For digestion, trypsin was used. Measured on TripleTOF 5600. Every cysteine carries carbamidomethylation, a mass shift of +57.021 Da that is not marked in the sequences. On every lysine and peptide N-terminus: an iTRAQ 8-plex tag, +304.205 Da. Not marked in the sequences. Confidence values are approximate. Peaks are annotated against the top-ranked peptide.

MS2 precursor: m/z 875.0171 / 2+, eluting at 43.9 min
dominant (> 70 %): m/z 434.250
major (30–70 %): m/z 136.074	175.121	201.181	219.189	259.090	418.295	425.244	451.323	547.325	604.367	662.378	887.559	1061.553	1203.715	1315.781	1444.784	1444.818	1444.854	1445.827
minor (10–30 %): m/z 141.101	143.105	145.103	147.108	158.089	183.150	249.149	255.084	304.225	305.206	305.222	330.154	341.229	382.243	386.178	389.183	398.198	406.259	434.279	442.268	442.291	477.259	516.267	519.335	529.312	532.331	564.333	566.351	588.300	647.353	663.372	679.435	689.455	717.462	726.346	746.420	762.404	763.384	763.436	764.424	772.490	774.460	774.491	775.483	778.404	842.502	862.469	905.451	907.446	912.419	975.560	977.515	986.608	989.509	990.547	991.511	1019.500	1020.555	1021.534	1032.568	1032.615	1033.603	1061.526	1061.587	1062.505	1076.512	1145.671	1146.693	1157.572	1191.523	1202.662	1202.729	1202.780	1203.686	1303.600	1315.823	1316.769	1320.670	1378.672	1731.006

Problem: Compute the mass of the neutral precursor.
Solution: The neutral mass is 1748.020 Da, from (m/z − 1.00728) × 2.

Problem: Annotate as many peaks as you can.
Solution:
y1 +R	175.12
y4 +PLG	442.27
y5 +S	529.31
y8 +VAY	862.47
y9 +I	975.56
y10 +G	1032.57
y11 +I	1145.67
y13 +LG	1315.78
b1 +E	434.25
b3 +LG	604.37
b5 +IG	774.46
b6 +I	887.56
b7 +V	986.61
y1-NH3	158.09
y4-NH3	425.24
y11-H2O^2	564.33
b9-H2O	1202.73
a1	406.26
a2	519.34
Imm-Y	136.07

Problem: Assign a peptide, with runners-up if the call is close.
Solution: ELGIGIVAYSPLGR
How sure: high, 99%

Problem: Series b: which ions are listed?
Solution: b1, b3, b5, b6 and b7.

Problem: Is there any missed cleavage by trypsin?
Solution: No missed sites.

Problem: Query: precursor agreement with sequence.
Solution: The theoretical m/z is 875.0142, which gives an error of +3.3 ppm.

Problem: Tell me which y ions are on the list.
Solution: y1, y4, y5, y8, y9, y10, y11 and y13.